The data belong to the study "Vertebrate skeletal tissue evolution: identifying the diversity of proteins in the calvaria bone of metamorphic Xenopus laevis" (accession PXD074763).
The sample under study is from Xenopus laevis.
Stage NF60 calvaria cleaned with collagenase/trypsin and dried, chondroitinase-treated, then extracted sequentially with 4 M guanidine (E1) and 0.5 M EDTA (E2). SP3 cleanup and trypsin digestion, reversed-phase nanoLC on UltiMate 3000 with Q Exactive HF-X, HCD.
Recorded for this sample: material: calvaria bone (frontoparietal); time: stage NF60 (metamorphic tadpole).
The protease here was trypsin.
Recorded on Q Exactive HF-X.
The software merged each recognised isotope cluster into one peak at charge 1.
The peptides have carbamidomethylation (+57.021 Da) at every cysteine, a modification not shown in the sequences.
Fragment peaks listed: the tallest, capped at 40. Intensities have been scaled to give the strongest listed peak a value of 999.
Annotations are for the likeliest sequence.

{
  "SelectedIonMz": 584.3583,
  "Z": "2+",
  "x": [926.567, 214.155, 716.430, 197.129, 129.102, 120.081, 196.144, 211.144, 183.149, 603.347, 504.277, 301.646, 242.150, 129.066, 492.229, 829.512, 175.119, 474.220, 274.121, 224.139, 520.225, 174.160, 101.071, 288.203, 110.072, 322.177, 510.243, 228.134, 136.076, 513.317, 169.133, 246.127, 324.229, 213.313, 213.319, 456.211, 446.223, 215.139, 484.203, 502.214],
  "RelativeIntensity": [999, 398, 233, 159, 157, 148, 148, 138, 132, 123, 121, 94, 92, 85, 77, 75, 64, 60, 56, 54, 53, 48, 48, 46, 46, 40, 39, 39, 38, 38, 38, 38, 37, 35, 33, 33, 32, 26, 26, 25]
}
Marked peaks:
* 175.12 = y1
* 288.20 = y2
* 504.28 = y4
* 603.35 = y5
* 716.43 = y6
* 829.51 = y7
* 926.57 = y8
* 242.15 = b2
* 224.14 = b2-H2O
* 322.18 = b3-NH3
* 101.07 = a1
* 214.16 = a2
* 183.15 = IP-CO internal
* 211.14 = IP internal
* 324.23 = IPL internal
Proposed sequence: QIPLLVSELR (secure)
Modified residues: none; Calculated monoisotopic mass: 1166.7023 Da; Backbone bonds with an ion: 7 of 9; Precursor neutral mass: 1166.702 Da; Order not shown by the fragments: Q1-I2, S7-E8